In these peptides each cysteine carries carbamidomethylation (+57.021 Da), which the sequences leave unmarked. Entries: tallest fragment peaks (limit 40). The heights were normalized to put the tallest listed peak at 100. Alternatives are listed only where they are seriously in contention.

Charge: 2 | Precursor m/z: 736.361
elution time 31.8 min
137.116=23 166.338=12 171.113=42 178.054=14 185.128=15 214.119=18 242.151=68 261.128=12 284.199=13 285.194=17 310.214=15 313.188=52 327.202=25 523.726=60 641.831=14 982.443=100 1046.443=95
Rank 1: VAAALPGM[Oxidation]ESTQDR[Label:13C(6)15N(4)]
P(correct): 0.85
Other possibilities: nothing close
Molecular formula: C53[13C]6H100N14[15N]4O23S; Theoretical neutral mass: 1470.7012 Da; Share of listed intensity explained: 83%; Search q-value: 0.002; Protein: Ras-related protein Rab-6A (RAB6A, P20340); Protein positions: 170-183; Measured neutral mass: 1470.707 Da; Residues the ladder does not order: V1-A2, P6-D13
What each peak is:
b2	171.113
y1	185.128
internal AAA	214.119
b3	242.151
a4	285.194
b4	313.188
internal AAAL	327.202
y9^2	523.726
y9-CH4SO	982.443
y9	1046.443

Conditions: Sample conditions: organism: Homo sapiens; hepatitis C virus; strain: Huh7.5; material: cell lysate streptavidin pull-down; extract: biotinylated proteins, streptavidin enrichment, in-gel trypsin digest. The peptides result from digestion with trypsin. How were the spectra acquired? On Q Exactive, using HCD.